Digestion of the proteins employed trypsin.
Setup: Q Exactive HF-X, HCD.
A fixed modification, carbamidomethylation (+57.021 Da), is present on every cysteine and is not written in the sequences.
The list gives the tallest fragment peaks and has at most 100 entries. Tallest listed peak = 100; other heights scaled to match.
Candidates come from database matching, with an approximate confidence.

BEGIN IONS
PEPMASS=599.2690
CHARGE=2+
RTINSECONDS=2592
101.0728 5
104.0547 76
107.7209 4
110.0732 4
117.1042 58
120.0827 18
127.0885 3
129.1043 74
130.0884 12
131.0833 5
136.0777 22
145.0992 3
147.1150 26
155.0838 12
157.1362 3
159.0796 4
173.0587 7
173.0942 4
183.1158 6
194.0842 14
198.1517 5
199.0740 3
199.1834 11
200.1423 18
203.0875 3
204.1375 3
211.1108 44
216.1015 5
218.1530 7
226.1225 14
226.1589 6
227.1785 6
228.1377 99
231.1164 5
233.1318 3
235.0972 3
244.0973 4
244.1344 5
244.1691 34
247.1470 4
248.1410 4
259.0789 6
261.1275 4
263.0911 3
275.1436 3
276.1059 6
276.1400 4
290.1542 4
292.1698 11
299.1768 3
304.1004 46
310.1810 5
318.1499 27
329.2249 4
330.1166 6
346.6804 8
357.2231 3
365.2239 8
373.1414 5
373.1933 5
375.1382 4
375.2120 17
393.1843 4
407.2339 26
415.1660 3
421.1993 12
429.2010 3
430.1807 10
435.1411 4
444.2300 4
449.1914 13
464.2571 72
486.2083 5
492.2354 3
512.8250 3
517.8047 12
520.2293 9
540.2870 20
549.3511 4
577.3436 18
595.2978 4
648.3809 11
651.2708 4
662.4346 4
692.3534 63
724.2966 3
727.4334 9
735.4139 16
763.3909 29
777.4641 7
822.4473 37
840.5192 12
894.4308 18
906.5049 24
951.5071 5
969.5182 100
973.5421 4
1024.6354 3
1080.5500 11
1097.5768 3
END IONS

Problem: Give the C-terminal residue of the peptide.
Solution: It is lysine (K).

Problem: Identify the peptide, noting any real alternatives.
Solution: DGMMAPGYMPK, 0.99

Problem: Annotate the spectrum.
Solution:
ion	m/z
y1	147.1150
y2	244.1691
y3	375.2120
y5	595.2978
y6	692.3534
y6++	346.6804
y7	763.3909
y8	894.4308
b2	173.0587
b3	304.1004
b4	435.1411
y1-H2O	129.1043
y1-NH3	130.0884
y2-H2O	226.1589
a3	276.1059
int APG	226.1225
int PGY	318.1499
int PGYM	449.1914
imm(M)	104.0547
imm(Y)	136.0777
Apparently also in the isolation window: VQFSSAIGPYK (2+, m/z 598.83): b2 228.1377, y2 310.1810, y3 407.2339, y4 464.2571, y5 577.3436, y6 648.3809, y7 735.4139, y8 822.4473, y9 969.5182, y10 1097.5768